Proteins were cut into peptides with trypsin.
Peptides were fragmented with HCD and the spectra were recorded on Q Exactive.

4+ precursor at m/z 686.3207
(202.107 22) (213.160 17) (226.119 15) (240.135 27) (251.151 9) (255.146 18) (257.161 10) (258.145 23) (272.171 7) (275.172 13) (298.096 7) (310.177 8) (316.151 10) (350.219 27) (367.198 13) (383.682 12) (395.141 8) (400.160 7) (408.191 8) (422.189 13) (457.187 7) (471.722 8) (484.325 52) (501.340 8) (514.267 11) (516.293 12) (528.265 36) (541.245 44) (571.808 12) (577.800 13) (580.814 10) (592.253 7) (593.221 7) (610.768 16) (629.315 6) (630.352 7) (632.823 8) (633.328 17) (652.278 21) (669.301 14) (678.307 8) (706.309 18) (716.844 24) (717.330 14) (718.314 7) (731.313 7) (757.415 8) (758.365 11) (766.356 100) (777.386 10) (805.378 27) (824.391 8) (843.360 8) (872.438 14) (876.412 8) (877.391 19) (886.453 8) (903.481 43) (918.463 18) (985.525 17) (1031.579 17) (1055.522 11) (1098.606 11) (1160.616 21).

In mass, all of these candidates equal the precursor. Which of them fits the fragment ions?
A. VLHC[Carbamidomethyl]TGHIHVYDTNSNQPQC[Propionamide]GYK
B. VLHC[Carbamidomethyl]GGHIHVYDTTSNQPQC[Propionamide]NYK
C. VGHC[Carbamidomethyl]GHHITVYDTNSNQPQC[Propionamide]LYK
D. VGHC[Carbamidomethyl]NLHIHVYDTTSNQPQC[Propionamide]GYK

The answer is A, VLHC[Carbamidomethyl]TGHIHVYDTNSNQPQC[Propionamide]GYK.

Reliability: 90%
Marked peaks:
m/z 213.160: b2
m/z 226.119: internal QP
m/z 251.151: internal LH
m/z 298.096: internal HC[Carbamidomethyl]
m/z 310.177: y2
m/z 350.219: b3
m/z 367.198: y3
m/z 383.682: y6^2
m/z 395.141: internal C[Propionamide]GY
m/z 457.187: internal PQC[Propionamide]G
m/z 528.265: b9^2
m/z 541.245: y4
m/z 577.800: b10^2
m/z 652.278: y5-NH3
m/z 669.301: y5
m/z 716.844: b12^2
m/z 758.365: b13-H2O^2
m/z 766.356: y6
m/z 777.386: a7
m/z 805.378: b7
m/z 824.391: b14^2
m/z 877.391: y7-NH3
m/z 918.463: b8
m/z 1055.522: b9